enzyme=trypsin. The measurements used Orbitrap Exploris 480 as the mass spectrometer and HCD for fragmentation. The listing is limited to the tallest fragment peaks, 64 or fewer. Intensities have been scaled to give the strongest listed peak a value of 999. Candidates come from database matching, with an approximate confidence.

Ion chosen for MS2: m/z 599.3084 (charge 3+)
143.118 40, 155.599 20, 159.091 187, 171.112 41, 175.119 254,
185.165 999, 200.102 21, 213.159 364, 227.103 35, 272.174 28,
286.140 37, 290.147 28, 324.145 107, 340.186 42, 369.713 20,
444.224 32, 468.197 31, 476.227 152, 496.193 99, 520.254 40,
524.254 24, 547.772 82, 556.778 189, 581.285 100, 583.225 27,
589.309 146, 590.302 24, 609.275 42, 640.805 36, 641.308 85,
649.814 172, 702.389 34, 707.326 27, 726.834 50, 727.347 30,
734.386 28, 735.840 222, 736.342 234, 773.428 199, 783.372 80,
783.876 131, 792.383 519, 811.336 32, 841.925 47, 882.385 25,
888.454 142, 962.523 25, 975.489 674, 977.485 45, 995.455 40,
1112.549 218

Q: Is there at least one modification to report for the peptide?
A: No, none to report.

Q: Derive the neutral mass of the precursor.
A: 1794.903 Da, where the mass equals 3 times (m/z − 1.00728).

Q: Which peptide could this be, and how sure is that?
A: LVIGDWHSDALLWDR
How sure: high

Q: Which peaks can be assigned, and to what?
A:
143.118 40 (int IG-CO), 155.599 20 (n/a), 159.091 187 (imm W), 171.112 41 (int IG), 175.119 254 (y1),
185.165 999 (a2), 200.102 21 (n/a), 213.159 364 (b2), 227.103 35 (n/a), 272.174 28 (n/a),
286.140 37 (int IGD), 290.147 28 (y2), 324.145 107 (int WH), 340.186 42 (n/a), 369.713 20 (n/a),
444.224 32 (n/a), 468.197 31 (n/a), 476.227 152 (y3), 496.193 99 (int GDWH), 520.254 40 (n/a),
524.254 24 (n/a), 547.772 82 (b10^2), 556.778 189 (y9^2), 581.285 100 (n/a), 583.225 27 (n/a),
589.309 146 (y4), 590.302 24 (n/a), 609.275 42 (n/a), 640.805 36 (y10-H2O^2), 641.308 85 (y10-NH3^2),
649.814 172 (y10^2), 702.389 34 (y5), 707.326 27 (y11^2), 726.834 50 (y12-H2O^2), 727.347 30 (n/a),
734.386 28 (n/a), 735.840 222 (y12^2), 736.342 234 (y12^2 isotope), 773.428 199 (y6), 783.372 80 (y13-H2O^2),
783.876 131 (y13-NH3^2), 792.383 519 (y13^2), 811.336 32 (n/a), 841.925 47 (y14^2), 882.385 25 (n/a),
888.454 142 (y7), 962.523 25 (n/a), 975.489 674 (y8), 977.485 45 (n/a), 995.455 40 (n/a),
1112.549 218 (y9)

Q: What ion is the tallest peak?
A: mz=185.165; ion=a2; description=the first 2 residues (LV), charge 1+, minus CO